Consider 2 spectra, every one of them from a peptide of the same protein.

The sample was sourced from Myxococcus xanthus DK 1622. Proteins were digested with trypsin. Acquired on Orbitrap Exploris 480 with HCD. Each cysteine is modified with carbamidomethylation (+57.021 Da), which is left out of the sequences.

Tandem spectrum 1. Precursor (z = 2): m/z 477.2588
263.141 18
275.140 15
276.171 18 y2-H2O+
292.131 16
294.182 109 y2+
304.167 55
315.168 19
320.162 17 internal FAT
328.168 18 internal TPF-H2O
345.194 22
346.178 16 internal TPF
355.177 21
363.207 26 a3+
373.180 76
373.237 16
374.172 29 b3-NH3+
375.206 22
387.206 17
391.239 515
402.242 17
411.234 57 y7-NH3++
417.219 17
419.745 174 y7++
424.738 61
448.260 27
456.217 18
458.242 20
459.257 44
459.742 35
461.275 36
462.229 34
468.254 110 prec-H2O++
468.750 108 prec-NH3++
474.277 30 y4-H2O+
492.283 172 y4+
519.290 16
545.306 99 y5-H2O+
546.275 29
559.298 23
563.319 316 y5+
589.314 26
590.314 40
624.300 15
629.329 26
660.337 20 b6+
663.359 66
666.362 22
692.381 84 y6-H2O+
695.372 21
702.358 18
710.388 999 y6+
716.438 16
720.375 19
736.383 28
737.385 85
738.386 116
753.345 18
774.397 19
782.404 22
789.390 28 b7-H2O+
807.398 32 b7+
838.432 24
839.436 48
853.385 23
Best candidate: DKFATPFK
Estimated confidence: high
Also possible: nothing close

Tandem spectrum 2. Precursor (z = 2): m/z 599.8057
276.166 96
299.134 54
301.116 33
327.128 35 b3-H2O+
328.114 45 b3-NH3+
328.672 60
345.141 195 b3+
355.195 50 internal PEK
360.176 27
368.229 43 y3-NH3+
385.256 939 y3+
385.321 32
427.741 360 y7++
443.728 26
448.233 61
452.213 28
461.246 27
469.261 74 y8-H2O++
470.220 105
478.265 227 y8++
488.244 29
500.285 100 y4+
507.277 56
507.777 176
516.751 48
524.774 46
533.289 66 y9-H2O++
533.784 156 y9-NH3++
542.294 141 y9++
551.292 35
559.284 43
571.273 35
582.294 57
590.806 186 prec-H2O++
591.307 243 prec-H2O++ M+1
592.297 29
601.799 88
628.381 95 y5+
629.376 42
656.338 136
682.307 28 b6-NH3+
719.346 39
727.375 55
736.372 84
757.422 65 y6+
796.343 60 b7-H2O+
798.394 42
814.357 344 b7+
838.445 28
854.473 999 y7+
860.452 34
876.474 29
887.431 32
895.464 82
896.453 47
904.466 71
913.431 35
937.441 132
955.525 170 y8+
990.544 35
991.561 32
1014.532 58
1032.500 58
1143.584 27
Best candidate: DQTPEKDPLR
Estimated confidence: high
Also possible: nothing close

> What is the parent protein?
Propionyl-CoA carboxylase beta chain (pccB, Q1DDA0).

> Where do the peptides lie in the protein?
DQTPEKDPLR (2-11), DKFATPFK (469-476).

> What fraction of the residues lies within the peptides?
Coverage: 18 of 520 residues, 3%.